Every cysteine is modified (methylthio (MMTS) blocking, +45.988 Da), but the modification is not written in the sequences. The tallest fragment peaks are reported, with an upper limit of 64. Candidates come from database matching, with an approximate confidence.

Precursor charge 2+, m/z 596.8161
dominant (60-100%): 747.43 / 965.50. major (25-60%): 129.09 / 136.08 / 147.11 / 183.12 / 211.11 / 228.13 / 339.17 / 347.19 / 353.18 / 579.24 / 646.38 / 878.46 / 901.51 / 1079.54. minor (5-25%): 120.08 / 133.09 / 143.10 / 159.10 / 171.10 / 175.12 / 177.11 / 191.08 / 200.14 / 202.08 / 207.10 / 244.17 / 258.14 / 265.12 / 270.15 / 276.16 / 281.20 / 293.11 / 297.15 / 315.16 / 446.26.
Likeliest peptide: INSMTSLVAEK, 99%
Modified residues: none
Calculated mass: 1191.6169 Da
Matched intensity: 55%
Cleavages seen: 9 of 10
Neutral mass: 1191.618 Da
Termini: one end was not made by the enzyme
Stretches of unproven order: S6-L7
What each peak is: y1 at 147.11 | a2 at 200.14 | internal NS at 202.08 | b2 at 228.13 | y2-H2O at 258.14 | y2 at 276.16 | b3-H2O at 297.15 | b3 at 315.16 | y3 at 347.19 | y4 at 446.26 | y6 at 646.38 | y7 at 747.43 | y8 at 878.46 | y9 at 965.50 | y10 at 1079.54

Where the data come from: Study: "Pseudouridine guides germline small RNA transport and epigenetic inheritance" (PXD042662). Taxonomy: Arabidopsis thaliana. Proteolysis was carried out with trypsin. Spectra from Orbitrap Exploris 480.